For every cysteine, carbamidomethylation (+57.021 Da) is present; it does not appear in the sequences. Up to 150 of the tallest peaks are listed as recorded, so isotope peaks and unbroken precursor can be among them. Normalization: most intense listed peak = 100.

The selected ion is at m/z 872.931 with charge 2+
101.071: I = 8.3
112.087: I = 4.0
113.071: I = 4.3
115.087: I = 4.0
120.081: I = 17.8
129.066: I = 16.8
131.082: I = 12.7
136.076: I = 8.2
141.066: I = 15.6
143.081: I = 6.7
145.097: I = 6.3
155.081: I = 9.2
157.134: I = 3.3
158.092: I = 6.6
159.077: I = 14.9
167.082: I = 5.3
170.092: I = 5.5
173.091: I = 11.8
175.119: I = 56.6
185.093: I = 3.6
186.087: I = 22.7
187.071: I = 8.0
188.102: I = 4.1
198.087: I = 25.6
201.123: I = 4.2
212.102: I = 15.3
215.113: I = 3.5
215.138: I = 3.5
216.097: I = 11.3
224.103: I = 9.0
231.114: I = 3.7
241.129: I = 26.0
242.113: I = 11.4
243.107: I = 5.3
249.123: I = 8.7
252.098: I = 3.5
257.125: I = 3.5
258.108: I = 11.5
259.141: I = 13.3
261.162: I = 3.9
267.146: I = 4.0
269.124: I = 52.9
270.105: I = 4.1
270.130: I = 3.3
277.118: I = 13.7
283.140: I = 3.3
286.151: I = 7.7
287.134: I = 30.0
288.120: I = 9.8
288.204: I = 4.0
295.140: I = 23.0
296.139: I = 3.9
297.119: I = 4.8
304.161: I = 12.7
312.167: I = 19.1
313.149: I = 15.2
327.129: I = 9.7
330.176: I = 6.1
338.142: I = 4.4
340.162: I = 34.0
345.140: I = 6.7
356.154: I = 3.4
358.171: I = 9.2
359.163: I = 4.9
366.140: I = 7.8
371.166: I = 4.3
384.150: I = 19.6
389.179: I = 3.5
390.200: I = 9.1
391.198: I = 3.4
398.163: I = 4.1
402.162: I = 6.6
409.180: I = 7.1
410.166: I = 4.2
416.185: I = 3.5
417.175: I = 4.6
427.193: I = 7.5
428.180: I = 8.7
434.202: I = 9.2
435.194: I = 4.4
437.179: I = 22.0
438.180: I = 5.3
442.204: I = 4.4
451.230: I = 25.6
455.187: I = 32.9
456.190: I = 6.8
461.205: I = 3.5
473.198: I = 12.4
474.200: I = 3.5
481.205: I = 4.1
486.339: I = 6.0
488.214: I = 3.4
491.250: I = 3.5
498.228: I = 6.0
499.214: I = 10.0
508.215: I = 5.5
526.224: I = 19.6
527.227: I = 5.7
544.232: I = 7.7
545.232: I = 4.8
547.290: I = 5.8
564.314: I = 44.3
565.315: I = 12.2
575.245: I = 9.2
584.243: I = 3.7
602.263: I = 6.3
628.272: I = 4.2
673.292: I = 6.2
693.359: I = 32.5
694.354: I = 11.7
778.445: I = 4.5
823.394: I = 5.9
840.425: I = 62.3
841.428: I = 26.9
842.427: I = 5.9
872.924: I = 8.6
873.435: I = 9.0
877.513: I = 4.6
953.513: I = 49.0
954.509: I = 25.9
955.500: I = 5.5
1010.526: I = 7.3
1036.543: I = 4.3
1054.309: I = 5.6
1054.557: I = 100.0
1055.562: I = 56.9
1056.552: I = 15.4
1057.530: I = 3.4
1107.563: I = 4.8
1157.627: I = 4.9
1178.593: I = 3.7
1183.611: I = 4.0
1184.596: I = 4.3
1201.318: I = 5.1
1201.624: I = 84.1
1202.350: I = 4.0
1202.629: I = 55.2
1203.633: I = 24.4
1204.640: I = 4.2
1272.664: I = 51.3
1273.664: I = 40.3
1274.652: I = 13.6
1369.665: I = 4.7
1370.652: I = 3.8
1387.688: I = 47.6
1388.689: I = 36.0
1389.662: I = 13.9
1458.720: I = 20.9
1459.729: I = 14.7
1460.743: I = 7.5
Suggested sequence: AGGTADAFTLFELFER (99%)
PTMs: none
Chemical formula: C80H117N19O25
Monoisotopic mass: 1743.8468 Da
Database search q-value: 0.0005
Measured neutral mass: 1743.847 Da
Marked peaks:
175.119 y1
304.161 y2
451.230 y3
564.314 y4
693.359 y5
840.425 y6
953.513 y7
1054.557 y8
1201.624 y9
1272.664 y10
1387.688 y11
1458.720 y12
129.066 b2
186.087 b3
287.134 b4
358.171 b5
473.198 b6
544.232 b7
286.151 y2-H2O
434.202 y3-NH3
547.290 y4-NH3
823.394 y6-NH3
1036.543 y8-H2O
1183.611 y9-H2O
1184.596 y9-NH3
269.124 b4-H2O
340.162 b5-H2O
455.187 b6-H2O
526.224 b7-H2O
673.292 b8-H2O
101.071 a2
158.092 a3
259.141 a4
330.176 a5
131.082 internal GT-CO
141.066 internal GT-H2O
145.097 internal TA-CO
155.081 internal TA-H2O
159.077 internal GT
173.091 internal TA
187.071 internal AD
198.087 internal GGT-H2O
215.138 internal TL
216.097 internal GGT
231.114 internal FT-H2O
249.123 internal FT
258.108 internal ADA
261.162 internal LF
277.118 internal FE
288.120 internal TAD
345.140 internal GTAD
390.200 internal LFE
491.250 internal TLFE
112.087 imm. R-NH3
120.081 imm. F
270.130 b4-H2O isotope
456.190 b6-H2O isotope
474.200 b6 isotope
527.227 b7-H2O isotope
545.232 b7 isotope
565.315 y4 isotope
841.428 y6 isotope
842.427 y6 2nd isotope
954.509 y7 isotope
1055.562 y8 isotope
1202.629 y9 isotope
1203.633 y9 2nd isotope
1204.640 y9 3rd isotope
1273.664 y10 isotope
1388.689 y11 isotope
1459.729 y12 isotope
1460.743 y12 2nd isotope

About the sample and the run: Peptides were generated by digestion with trypsin. Fragmentation by HCD; spectra measured on Q Exactive HF.